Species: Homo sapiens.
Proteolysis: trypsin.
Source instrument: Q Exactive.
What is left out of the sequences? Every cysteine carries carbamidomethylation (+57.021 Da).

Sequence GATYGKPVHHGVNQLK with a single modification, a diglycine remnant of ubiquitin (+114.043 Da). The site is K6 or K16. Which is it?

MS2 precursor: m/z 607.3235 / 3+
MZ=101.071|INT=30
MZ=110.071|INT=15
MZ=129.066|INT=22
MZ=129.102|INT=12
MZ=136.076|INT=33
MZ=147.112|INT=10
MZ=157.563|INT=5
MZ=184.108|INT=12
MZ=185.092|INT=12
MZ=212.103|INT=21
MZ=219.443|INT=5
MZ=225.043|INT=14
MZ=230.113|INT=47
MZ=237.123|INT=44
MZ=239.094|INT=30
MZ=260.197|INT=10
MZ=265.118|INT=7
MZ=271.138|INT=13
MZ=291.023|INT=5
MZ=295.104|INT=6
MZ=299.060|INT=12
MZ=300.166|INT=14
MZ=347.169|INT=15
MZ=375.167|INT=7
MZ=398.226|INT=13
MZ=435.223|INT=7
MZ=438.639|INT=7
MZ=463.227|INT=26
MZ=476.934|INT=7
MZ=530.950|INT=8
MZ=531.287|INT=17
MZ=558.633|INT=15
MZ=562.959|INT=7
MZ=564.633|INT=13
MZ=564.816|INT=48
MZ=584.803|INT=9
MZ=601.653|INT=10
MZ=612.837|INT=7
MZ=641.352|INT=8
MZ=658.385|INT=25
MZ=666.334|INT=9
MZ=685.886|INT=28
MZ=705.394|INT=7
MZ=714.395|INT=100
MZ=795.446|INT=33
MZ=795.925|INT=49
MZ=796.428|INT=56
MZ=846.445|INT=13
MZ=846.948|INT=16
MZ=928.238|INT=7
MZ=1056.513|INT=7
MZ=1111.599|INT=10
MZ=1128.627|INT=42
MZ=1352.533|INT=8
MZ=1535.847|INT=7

ion(s): y10 2+ at 564.816, y7 at 795.446 and y10 at 1128.627 | fits: K6 | does not fit: K16. Assigned site K6: GATYGK(gg)PVHHGVNQLK.

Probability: 0.99
Labelled peaks:
a2	101.071
immonium H	110.071
b2	129.066
y1-H2O	129.102
immonium Y	136.076
y1	147.112
b3-H2O	212.103
b3	230.113
TY-CO internal	237.123
y2	260.197
TY internal	265.118
GVN internal	271.138
GK(gg) internal	300.166
b4-H2O	375.167
y7 2+	398.226
YGK(gg) internal	463.227
y13 3+	530.950
y14 3+	564.633
y10 2+	564.816
parent-NH3 3+	601.653
y6-NH3	641.352
y6	658.385
y11 2+	685.886
y12 2+	714.395
y7	795.446
y13 2+	795.925
y13 2+ iso1	796.428
y14 2+	846.445
y14 2+ iso1	846.948
y10-NH3	1111.599
y10	1128.627